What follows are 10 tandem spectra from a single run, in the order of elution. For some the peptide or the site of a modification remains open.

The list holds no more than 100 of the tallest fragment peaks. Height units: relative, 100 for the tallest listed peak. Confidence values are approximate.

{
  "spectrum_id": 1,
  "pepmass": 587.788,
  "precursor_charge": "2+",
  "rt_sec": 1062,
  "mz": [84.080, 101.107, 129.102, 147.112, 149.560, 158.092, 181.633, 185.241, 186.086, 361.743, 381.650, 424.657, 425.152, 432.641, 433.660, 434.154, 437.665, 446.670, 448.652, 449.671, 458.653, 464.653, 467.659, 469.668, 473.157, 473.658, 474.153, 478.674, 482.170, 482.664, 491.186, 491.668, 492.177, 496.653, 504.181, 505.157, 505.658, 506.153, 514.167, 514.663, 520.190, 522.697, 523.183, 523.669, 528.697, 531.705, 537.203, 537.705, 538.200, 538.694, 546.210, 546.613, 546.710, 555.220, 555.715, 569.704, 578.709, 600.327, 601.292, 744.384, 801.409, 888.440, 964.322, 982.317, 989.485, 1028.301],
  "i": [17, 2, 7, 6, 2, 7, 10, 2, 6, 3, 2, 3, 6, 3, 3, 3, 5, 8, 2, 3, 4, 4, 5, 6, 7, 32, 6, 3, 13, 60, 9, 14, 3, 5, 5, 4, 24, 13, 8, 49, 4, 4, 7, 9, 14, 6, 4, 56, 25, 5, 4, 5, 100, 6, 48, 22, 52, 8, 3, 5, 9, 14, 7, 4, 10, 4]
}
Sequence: NATSGGSPDQIK
Assignment confidence: 85%
Not ruled out: another sequence or form 15%
Modifications: none
Molecular formula: C47H79N15O20
Bond coverage: 6 of 11
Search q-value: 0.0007
Residues the ladder does not order: N1-A2, G6-S7, P8-I11
Fragment annotation:
84.080  immonium K-NH3
101.107  immonium K
129.102  y1-H2O
147.112  y1
158.092  a2
186.086  b2
600.327  y5
744.384  y7
801.409  y8
888.440  y9
989.485  y10

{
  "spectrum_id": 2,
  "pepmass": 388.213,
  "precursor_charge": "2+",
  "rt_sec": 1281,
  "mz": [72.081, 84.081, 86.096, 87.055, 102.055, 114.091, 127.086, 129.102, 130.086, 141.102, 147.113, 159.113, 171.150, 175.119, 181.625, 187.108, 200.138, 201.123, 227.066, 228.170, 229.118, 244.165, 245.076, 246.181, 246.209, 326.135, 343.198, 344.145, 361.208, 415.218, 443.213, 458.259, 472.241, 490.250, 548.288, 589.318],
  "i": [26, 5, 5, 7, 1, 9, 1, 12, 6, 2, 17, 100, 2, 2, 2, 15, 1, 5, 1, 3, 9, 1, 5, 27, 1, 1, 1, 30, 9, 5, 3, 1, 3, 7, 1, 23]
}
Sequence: SVVEDVK
Assignment confidence: 99%
Modifications: none
Molecular formula: C33H58N8O13
Bond coverage: 5 of 6
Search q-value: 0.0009
Residues the ladder does not order: S1-V2
Fragment annotation:
72.081  immonium V
84.081  immonium K-NH3
102.055  immonium E
129.102  y1-H2O
130.086  y1-NH3
147.113  y1
159.113  a2
187.108  b2
201.123  internal VE-CO
227.066  internal ED-H2O
228.170  y2-H2O
229.118  internal VE
245.076  internal ED
246.181  y2
326.135  internal VED-H2O
343.198  y3-H2O
344.145  internal VED
361.208  y3
415.218  b4
443.213  internal VVED
472.241  y4-H2O
490.250  y4
589.318  y5

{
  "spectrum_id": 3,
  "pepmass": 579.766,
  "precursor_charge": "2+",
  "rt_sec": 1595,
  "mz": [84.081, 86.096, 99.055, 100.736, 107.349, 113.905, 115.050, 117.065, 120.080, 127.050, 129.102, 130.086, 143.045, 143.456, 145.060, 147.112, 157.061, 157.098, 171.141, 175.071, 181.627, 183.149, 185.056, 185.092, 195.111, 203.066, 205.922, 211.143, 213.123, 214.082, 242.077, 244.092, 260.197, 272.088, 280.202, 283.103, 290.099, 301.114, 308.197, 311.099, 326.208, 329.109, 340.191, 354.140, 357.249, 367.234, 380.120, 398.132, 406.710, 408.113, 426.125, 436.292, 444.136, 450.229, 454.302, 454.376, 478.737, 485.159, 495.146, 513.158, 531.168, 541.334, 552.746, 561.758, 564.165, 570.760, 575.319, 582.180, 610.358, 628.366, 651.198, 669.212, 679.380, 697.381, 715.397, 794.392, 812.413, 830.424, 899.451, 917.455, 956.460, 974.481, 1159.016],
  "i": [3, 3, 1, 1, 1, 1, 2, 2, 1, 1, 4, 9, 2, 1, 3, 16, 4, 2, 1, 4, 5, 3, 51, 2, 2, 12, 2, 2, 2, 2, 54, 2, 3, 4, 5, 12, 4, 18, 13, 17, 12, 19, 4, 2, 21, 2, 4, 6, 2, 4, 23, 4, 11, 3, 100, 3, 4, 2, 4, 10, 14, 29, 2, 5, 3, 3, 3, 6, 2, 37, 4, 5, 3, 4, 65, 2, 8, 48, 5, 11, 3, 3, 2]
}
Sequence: SN[-17.0265]GSDSSSPPIK
Assignment confidence: 75%
Not ruled out: another sequence or form 25%
Fragment annotation:
84.081  immonium K-NH3
86.096  immonium L/I
117.065  internal GS-CO
127.050  internal GS-H2O
129.102  y1-H2O
130.086  y1-NH3
145.060  internal GS
147.112  y1
157.061  a2
157.098  internal SP-CO
175.071  internal SS
183.149  internal PI-CO
185.056  b2
185.092  internal SP
195.111  internal PP
203.066  internal SD
211.143  internal PI
214.082  a3
242.077  b3
260.197  y2
272.088  internal SDS-H2O
290.099  internal SDS
301.114  a4
308.197  internal PPI
311.099  b4-H2O
329.109  b4
357.249  y3
406.710  y8-H2O++
426.125  b5-H2O
436.292  y4-H2O
444.136  b5
450.229  y9-H2O++
454.302  y4
478.737  y10-H2O++
513.158  b6-H2O
531.168  b6
541.334  y5
570.760  precursor-H2O++
610.358  y6-H2O
628.366  y6
697.381  y7-H2O
715.397  y7
812.413  y8-H2O
830.424  y8
899.451  y9-H2O
917.455  y9
956.460  y10-H2O
974.481  y10

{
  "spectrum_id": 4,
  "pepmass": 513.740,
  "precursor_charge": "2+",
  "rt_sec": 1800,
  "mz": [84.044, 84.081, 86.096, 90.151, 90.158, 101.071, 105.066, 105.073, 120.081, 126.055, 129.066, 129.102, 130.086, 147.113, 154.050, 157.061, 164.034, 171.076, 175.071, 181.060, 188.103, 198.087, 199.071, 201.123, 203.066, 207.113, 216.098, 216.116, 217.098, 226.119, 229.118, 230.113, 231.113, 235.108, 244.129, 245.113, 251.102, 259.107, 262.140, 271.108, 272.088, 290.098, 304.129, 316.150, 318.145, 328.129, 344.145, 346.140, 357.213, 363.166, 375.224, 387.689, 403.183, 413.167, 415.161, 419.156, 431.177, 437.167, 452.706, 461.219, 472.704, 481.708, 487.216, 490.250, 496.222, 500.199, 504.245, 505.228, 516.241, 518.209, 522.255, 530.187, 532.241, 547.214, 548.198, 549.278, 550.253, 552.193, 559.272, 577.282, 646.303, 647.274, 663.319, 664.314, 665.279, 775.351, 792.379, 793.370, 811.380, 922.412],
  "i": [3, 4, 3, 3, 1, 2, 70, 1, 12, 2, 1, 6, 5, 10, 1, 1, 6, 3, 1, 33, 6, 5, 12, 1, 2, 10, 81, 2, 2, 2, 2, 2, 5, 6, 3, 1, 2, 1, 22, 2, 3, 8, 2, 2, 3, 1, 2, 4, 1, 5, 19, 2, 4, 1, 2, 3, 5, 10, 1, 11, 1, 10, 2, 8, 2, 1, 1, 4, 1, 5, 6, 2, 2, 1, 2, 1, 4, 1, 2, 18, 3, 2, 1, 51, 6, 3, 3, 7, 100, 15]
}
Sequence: SQFSSDLDK
Assignment confidence: 99%
Modifications: none
Molecular formula: C43H67N11O18
Bond coverage: 7 of 8
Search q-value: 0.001
Protein: ATP synthase subunit alpha, chloroplastic (atpA, P56757)
Protein positions: 397-405
Residues the ladder does not order: S1-Q2
Fragment annotation:
84.044  immonium Q-NH3
84.081  immonium K-NH3
86.096  immonium L/I
101.071  immonium Q
120.081  immonium F
129.102  y1-H2O
130.086  y1-NH3
147.113  y1
157.061  internal SS-H2O
175.071  internal SS
188.103  a2
198.087  b2-H2O
199.071  b2-NH3
201.123  internal DL-CO
203.066  internal SD
207.113  internal FS-CO
216.098  b2
217.098  internal FS-H2O
229.118  internal DL
235.108  internal FS
244.129  y2-H2O
245.113  y2-NH3
262.140  y2
272.088  internal SSD-H2O
290.098  internal SSD
316.150  internal SDL
344.145  internal DLD
346.140  b3-NH3
357.213  y3-H2O
363.166  b3
375.224  y3
403.183  internal SSDL
431.177  internal SDLD
437.167  internal FSSD
461.219  y8-H2O++
490.250  y4
505.228  precursor-NH3++
559.272  y5-H2O
577.282  y5
646.303  y6-H2O
664.314  y6
793.370  y7-H2O
811.380  y7
922.412  y8-NH3

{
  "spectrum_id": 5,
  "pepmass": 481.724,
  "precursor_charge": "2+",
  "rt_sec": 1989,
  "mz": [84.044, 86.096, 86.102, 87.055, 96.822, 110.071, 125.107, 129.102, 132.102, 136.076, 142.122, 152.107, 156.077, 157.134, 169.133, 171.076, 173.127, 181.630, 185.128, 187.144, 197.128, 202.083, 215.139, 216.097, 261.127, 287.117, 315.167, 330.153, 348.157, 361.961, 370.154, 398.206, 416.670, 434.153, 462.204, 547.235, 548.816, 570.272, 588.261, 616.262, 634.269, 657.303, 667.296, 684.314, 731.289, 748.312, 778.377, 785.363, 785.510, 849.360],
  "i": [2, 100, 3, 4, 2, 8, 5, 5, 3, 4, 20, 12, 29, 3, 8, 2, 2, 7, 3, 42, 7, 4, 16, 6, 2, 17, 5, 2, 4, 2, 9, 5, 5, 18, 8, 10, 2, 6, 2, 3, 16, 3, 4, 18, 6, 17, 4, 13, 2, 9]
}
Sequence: LTNSLM[+15.9949]MH
Assignment confidence: 95%
Modifications: oxidation on M6
Molecular formula: C39H67N11O13S2
Bond coverage: 7 of 7
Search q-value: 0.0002
Residues the ladder does not order: none
Fragment annotation:
86.096  immonium L/I
87.055  immonium N
110.071  immonium H
156.077  y1
187.144  a2
197.128  b2-H2O
202.083  internal NS
215.139  b2
216.097  internal TN
261.127  internal LM[+15.9949]
287.117  y2
315.167  internal NSL
348.157  internal SLM[+15.9949]
370.154  y3-CH4SO
398.206  b4-H2O
416.670  y7-NH3++
434.153  y3
462.204  internal NSLM[+15.9949]
547.235  y4
570.272  y5-CH4SO
616.262  y5-H2O
634.269  y5
684.314  y6-CH4SO
731.289  y6-NH3
748.312  y6
785.363  y7-CH4SO
849.360  y7

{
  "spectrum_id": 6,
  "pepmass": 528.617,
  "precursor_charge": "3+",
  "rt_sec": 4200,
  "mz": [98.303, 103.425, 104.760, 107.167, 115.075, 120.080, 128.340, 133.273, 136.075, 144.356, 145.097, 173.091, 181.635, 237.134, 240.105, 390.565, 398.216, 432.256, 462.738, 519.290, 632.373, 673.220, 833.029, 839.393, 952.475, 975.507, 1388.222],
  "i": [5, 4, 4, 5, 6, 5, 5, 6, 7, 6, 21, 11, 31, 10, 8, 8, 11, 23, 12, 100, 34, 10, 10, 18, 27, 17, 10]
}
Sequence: TALSHVDN[+0.9840]LISGVTR
Assignment confidence: 90%
Modifications: deamidation on N8
Molecular formula: C67H114N20O24
Bond coverage: 6 of 14
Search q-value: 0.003
Residues the ladder does not order: T1-A2, L3-V6, D7-N8, G12-R15
Fragment annotation:
145.097  a2
173.091  b2
237.134  internal HV
432.256  y4
519.290  y5
632.373  y6
839.393  b8
952.475  b9
975.507  y9

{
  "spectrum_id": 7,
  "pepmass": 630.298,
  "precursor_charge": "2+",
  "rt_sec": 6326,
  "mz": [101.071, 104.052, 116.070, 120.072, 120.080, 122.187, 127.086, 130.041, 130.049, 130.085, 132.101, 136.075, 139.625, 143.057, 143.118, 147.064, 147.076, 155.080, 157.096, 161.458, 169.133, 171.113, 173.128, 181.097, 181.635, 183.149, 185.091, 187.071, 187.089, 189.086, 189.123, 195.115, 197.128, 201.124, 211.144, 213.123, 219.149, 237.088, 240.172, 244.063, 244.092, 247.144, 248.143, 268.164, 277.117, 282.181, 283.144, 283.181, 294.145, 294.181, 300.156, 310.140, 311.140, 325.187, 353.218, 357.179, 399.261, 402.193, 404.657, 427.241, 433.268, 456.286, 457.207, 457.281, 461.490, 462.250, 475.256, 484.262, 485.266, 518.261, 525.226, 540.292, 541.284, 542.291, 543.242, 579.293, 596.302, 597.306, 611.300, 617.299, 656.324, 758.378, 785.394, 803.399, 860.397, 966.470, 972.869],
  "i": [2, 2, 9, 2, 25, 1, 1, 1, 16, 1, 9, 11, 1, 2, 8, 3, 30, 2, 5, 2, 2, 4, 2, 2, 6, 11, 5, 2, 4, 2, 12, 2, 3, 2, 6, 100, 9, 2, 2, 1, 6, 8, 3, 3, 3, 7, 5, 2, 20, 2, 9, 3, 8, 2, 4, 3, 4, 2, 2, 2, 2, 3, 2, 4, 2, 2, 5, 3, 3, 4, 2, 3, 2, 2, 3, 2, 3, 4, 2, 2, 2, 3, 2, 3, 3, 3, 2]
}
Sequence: IGEDQLFYFQ
Assignment confidence: 95%
Modifications: none
Molecular formula: C60H82N12O18
Bond coverage: 7 of 9
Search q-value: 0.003
Residues the ladder does not order: I1-G2, D4-Q5
Fragment annotation:
101.071  immonium Q
120.080  immonium F
130.049  y1-NH3
136.075  immonium Y
143.118  a2
147.076  y1
171.113  b2
277.117  y2-NH3
294.145  y2
300.156  b3
357.179  internal DQL
457.207  y3
525.226  b5-H2O
543.242  b5
656.324  b6
803.399  b7

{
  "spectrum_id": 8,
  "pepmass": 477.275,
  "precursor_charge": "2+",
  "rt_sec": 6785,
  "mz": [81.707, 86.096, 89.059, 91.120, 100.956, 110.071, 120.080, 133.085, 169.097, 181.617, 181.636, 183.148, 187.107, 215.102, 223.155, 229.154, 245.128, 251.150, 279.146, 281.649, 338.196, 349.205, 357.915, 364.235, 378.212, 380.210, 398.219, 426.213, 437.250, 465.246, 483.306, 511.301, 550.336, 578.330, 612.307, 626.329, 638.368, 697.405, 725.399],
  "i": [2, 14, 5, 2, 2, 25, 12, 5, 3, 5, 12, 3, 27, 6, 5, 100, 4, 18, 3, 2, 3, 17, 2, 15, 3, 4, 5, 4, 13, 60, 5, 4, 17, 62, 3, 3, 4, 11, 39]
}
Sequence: DVLHLFPL
Assignment confidence: 90%
Modifications: none
Molecular formula: C47H72N10O11
Bond coverage: 4 of 7
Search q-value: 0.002
Residues the ladder does not order: D1-V2, L3-H4, P7-L8
Fragment annotation:
86.096  immonium L/I
110.071  immonium H
120.080  immonium F
187.107  a2
215.102  b2
223.155  internal LH-CO
229.154  y2
245.128  internal FP
251.150  internal LH
364.235  internal LHL
398.219  internal HLF
437.250  a4
465.246  b4
511.301  internal LHLF
550.336  a5
578.330  b5
697.405  a6
725.399  b6

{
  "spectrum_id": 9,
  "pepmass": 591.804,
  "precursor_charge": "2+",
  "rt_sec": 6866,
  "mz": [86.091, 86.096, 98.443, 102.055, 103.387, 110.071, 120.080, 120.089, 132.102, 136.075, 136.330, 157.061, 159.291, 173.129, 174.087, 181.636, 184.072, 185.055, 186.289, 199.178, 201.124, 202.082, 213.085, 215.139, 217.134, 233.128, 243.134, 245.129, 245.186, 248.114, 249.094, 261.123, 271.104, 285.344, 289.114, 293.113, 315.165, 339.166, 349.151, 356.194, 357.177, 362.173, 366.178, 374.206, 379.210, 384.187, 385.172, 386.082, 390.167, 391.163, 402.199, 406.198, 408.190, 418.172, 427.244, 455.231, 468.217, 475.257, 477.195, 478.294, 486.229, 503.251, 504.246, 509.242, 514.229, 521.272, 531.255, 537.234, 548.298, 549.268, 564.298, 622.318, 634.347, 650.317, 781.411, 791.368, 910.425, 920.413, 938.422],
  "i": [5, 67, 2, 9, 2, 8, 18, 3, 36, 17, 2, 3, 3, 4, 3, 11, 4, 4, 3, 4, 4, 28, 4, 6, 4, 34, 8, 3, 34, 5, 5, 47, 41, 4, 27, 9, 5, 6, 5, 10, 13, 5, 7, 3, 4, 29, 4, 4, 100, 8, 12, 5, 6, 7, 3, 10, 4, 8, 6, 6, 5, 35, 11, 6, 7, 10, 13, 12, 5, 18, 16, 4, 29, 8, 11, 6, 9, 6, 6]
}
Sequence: SNSLFPYELL
Assignment confidence: 99%
Modifications: none
Molecular formula: C56H83N11O17
Bond coverage: 6 of 9
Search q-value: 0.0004
Residues the ladder does not order: S1-N2, P6-E8
Fragment annotation:
86.096  immonium L/I
102.055  immonium E
120.080  immonium F
132.102  y1
136.075  immonium Y
173.129  internal SL-CO
174.087  a2
184.072  b2-H2O
185.055  b2-NH3
201.124  internal SL
202.082  b2
215.139  internal EL-CO
217.134  internal FP-CO
243.134  internal EL
245.129  internal FP
245.186  y2
261.123  a3
271.104  b3-H2O
289.114  b3
293.113  internal YE
315.165  internal NSL
374.206  a4
384.187  b4-H2O
385.172  b4-NH3
390.167  internal PYE
402.199  b4
406.198  internal YEL
408.190  internal FPY
503.251  internal PYEL
521.272  a5
531.255  b5-H2O
537.234  internal FPYE
549.268  b5
634.347  y5
781.411  y6
791.368  b7-H2O
910.425  a8
920.413  b8-H2O
938.422  b8

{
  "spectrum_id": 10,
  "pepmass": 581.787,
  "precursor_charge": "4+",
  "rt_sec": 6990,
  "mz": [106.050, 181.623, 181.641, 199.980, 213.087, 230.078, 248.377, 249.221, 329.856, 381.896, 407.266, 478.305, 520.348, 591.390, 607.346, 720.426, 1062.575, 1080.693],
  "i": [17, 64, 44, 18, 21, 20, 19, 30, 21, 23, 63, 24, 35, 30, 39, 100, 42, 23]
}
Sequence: IPPVLAELNDPMEEAETIANAS
Assignment confidence: 90%
Modifications: none
Molecular formula: C100H162N24O37S
Bond coverage: 6 of 21
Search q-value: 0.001
Residues the ladder does not order: I1-V4, L8-D10, P11-A21
Fragment annotation:
106.050  y1
213.087  internal DP
230.078  internal ND
407.266  b4
478.305  internal PPVLA
520.348  b5
591.390  b6
607.346  internal PPVLAE
720.426  b7
1062.575  b10

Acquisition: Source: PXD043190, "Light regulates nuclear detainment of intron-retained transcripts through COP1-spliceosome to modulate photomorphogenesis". The analysed material came from Arabidopsis thaliana. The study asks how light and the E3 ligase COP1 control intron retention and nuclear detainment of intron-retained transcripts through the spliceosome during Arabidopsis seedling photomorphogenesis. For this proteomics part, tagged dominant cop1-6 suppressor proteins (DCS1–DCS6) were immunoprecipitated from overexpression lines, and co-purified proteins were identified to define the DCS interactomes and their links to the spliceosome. Recorded for this sample: genotype: DCS2 overexpression (YFP tag); treatment: immunoprecipitation bait DCS2 (YFP tag). For digestion, trypsin was used. Instrument = Orbitrap Fusion; fragmentation = HCD.